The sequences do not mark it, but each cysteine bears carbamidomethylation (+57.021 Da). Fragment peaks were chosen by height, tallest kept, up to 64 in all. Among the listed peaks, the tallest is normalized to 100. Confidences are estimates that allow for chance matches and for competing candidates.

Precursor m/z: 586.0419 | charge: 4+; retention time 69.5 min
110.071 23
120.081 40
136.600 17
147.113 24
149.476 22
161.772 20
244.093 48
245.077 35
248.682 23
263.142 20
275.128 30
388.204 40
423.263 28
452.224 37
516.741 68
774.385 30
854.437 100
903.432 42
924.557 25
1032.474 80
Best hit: HHLLASDEEIQDVSGTWYLK
Confidence in the match: 90%
Mods: none | Theoretical neutral mass: 2340.1386 Da | Precursor mass error: -0.1 ppm | Bonds covered: 8 of 19 | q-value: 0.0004 | Observed mass: 2340.138 Da | Peptide ends: one end was not made by the enzyme
Ions assigned:
147.11  y1+
423.26  y3+
854.44  y7+
275.13  b2+
388.20  b3+
774.39  b7+
903.43  b8+
452.22  b8++
1032.47  b9+
516.74  b9++
244.09  internal QD
245.08  internal DE
110.07  immonium H

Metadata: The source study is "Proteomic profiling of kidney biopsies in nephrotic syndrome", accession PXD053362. Sample organism: Homo sapiens. Conditions of this sample: material: laser-microdissected kidney biopsy tissue (FFPE); clinical group: idiopathic nephrotic syndrome. Cleavage enzyme: trypsin. The instrument was Orbitrap Exploris 480, and the fragmentation method was HCD.